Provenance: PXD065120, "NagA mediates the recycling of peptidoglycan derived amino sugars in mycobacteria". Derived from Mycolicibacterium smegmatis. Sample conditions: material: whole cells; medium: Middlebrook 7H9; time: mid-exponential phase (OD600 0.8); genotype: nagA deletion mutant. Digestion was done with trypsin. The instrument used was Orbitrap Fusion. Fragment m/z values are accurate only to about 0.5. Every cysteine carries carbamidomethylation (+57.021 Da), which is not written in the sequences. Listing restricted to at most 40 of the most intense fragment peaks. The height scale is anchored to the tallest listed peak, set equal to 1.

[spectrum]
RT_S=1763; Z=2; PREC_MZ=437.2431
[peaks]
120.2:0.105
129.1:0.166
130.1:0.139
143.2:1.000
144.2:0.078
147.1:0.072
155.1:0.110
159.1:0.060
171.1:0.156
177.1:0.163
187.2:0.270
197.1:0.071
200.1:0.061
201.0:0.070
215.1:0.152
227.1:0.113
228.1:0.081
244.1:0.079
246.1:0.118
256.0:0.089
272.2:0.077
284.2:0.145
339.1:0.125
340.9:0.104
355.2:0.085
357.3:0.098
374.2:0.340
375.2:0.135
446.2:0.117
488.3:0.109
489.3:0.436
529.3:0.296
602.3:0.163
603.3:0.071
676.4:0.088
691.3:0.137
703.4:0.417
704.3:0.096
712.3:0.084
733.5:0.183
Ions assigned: 246.1 = y2, 374.2 = y3, 489.3 = y4, 602.3 = y5, 703.4 = y6, 171.1 = b2, 272.2 = b3, 143.2 = a2, 244.1 = a3, 603.3 = y5 iso1, 704.3 = y6 iso1
Likeliest peptide: GITLDQAR
Estimated probability: 99%
Not ruled out: none
Modifications: none | Calculated mass: 872.4716 Da | Mass error: +0.1 ppm | Explained intensity: 46% | Cleavages seen: 5 of 7 | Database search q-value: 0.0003 | From protein: Phosphate acetyltransferase (pta, I7FWZ7) | Protein positions: 458-465